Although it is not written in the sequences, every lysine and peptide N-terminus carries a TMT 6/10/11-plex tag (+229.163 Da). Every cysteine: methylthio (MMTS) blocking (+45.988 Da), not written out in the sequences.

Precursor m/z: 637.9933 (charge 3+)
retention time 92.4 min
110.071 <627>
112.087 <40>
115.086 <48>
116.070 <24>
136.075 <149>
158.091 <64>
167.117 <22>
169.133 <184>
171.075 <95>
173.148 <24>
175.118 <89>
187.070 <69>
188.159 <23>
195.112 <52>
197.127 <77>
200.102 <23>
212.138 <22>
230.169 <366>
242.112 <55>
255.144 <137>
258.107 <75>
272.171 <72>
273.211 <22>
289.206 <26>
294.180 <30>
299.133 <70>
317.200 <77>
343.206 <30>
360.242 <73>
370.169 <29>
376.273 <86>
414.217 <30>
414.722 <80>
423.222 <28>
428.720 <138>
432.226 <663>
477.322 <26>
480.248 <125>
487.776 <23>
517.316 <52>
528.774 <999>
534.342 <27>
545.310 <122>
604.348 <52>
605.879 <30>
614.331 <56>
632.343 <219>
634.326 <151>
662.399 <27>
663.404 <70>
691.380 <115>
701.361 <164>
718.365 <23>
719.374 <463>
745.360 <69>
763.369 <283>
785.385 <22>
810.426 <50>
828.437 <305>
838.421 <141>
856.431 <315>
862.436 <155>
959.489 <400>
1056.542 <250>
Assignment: SDISSHPPVEGAYAPR (prob. 0.99)
Calculated mass: 1910.9689 Da
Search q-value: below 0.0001
Protein match: Staphylococcal nuclease domain-containing protein 1 (Snd1, Q66X93)
Taxon: Rattus norvegicus
Neutral mass: 1910.958 Da
Peak assignments: 175.118 -> y1, 272.171 -> y2, 343.206 -> y3, 634.326 -> y6, 763.369 -> y7, 862.436 -> y8, 959.489 -> y9, 480.248 -> y9^2, 1056.542 -> y10, 528.774 -> y10^2, 317.200 -> b1, 432.226 -> b2, 545.310 -> b3, 632.343 -> b4, 719.374 -> b5, 856.431 -> b6, 428.720 -> b6^2, 785.385 -> b13^2, 158.091 -> y1-NH3, 255.144 -> y2-NH3, 745.360 -> y7-H2O, 414.217 -> b2-H2O, 614.331 -> b4-H2O, 701.361 -> b5-H2O, 838.421 -> b6-H2O, 289.206 -> a1, 517.316 -> a3, 604.348 -> a4, 691.380 -> a5, 828.437 -> a6, 167.117 -> int. PP-CO, 169.133 -> int. PV-CO, 187.070 -> int. EG, 195.112 -> int. PP, 197.127 -> int. PV, 258.107 -> int. EGA, 294.180 -> int. PPV, 423.222 -> int. PPVE, 110.071 -> Imm-H, 112.087 -> Imm-R-NH3, 136.075 -> Imm-Y, 230.169 -> tag ion

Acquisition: The study covers Mus musculus and Rattus norvegicus. The proteins underwent trypsin digestion. Instrument of acquisition: Q Exactive HF.